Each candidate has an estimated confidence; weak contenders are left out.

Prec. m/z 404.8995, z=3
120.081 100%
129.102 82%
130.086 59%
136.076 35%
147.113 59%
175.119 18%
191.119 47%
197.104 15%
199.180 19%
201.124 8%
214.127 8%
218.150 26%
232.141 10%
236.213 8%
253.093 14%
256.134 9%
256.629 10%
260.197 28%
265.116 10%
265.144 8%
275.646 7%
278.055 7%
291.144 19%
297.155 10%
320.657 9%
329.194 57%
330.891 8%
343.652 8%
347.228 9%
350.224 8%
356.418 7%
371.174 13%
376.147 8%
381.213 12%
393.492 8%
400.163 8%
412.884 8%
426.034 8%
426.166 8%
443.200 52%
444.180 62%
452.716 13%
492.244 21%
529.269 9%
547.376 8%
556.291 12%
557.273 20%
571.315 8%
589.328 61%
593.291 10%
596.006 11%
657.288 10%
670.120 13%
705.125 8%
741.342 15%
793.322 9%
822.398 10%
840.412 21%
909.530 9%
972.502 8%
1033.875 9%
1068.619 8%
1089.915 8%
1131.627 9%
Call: (pyro)-QKKEEDVIIK
Chance of being right: 90%
Modified residues: cyclisation to pyroglutamate on the N-terminus
Formula: C54H93N13O18
Theoretical neutral mass: 1211.6762 Da
Explained intensity: 24%
Bonds covered: 4 of 9
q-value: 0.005
Source protein: Solute carrier family 22 (organic cation transporter), member 26 (Slc22a26, Q91WJ2)
Location: 539-548
Observed mass: 1211.677 Da
Residues the ladder does not order: Q1-D6
Peak annotations:
| m/z | ion |
|---|---|
| 129.102 | y1-H2O |
| 130.086 | y1-NH3 |
| 147.113 | y1 |
| 260.197 | y2 |
| 371.174 | b6++ |
| 741.342 | b6 |
| 822.398 | b7-H2O |
| 840.412 | b7 |

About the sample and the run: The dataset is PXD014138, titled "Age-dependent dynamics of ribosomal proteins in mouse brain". The specimen is from Mus musculus. The digestion used trypsin. Data were collected on Orbitrap Fusion.